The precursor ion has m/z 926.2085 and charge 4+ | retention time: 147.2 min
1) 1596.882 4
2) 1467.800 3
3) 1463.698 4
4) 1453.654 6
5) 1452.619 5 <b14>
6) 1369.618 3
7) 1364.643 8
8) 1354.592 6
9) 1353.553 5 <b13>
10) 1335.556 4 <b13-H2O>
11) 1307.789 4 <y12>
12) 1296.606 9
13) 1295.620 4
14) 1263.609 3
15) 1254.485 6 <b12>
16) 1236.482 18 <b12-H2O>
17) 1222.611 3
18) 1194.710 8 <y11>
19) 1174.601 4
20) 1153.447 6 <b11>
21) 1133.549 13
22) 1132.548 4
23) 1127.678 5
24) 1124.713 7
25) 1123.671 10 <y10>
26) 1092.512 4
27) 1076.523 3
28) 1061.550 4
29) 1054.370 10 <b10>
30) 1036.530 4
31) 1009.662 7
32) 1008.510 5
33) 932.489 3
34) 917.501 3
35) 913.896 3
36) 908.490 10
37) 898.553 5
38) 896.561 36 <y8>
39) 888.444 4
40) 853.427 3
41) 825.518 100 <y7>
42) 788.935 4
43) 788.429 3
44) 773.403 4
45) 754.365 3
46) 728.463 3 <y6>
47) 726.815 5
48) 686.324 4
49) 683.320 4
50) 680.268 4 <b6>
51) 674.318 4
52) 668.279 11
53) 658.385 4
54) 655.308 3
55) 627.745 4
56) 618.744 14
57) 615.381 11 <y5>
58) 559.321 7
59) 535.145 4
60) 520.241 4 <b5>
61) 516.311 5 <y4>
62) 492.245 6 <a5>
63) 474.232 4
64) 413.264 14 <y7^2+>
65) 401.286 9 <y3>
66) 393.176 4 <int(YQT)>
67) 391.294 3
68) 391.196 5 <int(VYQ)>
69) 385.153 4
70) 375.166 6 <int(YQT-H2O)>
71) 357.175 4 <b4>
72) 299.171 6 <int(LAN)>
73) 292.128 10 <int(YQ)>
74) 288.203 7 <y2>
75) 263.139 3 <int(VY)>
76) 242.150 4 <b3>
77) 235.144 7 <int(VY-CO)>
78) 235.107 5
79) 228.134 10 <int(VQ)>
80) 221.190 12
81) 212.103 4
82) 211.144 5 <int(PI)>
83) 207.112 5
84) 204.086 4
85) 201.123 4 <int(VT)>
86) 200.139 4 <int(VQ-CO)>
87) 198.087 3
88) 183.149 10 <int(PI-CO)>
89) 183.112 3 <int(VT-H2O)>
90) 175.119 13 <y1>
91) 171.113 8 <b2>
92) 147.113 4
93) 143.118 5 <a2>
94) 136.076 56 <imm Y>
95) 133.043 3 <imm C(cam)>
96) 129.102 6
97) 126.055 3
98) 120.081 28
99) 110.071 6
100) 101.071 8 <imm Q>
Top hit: VAADYC[Carbamidomethyl]GSDDVTVVYQTYVQC[Carbamidomethyl]LANLAPIVDLIR
Confidence in the match: confident, 99%
Modified residues: carbamidomethylation on C6 and carbamidomethylation on C21; Chemical formula: C163H257N41O53S2; Monoisotopic mass: 3700.8117 Da; Mass error: -1.8 ppm; Intensity explained: 59%; Bond coverage: 21 of 32; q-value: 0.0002; Species: Aedes aegypti; Measured neutral mass: 3700.805 Da; Residues the ladder does not order: V1-A2, G7-D10, Y15-C21, N24-L25

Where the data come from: The sample was obtained from Aedes aegypti aegypti. Conditions of this sample: material: eggshell from mature ovarian follicles; extract: 6 M guanidine hydrochloride extraction, gel band; time: 4 days after blood meal. The proteins were cleaved with trypsin. Acquired on Q Exactive Plus.